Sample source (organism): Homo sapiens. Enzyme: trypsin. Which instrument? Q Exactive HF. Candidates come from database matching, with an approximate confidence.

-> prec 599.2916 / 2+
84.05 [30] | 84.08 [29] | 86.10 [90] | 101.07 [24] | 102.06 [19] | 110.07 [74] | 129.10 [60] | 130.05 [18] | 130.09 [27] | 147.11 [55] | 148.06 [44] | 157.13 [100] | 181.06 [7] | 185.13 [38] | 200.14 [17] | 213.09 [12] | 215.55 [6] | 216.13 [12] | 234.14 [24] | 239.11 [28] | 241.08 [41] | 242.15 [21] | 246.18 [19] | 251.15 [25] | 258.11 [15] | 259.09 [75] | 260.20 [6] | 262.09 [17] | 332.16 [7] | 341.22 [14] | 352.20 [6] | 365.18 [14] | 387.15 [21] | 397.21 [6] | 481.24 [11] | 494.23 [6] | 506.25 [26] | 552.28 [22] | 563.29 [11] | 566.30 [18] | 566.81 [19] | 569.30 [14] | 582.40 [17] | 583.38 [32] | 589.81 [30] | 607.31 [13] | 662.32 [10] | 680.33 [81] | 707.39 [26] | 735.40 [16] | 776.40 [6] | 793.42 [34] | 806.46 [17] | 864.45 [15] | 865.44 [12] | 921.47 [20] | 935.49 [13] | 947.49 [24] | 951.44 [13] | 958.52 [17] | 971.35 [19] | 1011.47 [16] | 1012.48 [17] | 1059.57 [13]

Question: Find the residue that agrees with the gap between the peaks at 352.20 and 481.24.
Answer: The separation is 129.04, consistent with glutamate (E) at residue mass 129.04.

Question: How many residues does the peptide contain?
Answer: Number of residues: 10.

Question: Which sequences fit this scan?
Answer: LHTEAQIQEE (0.99)

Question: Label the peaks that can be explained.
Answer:
- 148.06: y1
- 251.15: b2
- 352.20: b3
- 481.24: b4
- 552.28: b5
- 680.33: b6
- 793.42: b7
- 921.47: b8
- 130.05: y1-H2O
- 259.09: y2-H2O
- 387.15: y3-H2O
- 662.32: b6-H2O
- 84.05: Imm-E-H2O
- 86.10: Imm-L/I
- 101.07: Imm-Q
- 102.06: Imm-E
- 110.07: Imm-H

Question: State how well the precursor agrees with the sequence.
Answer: Referenced to the computed m/z of 599.2909, the error is +1.1 ppm.

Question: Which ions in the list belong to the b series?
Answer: b2, b3, b4, b5, b6, b7 and b8.

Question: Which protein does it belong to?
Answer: Alpha-2-macroglobulin (A2M, P01023), residues 320 to 329.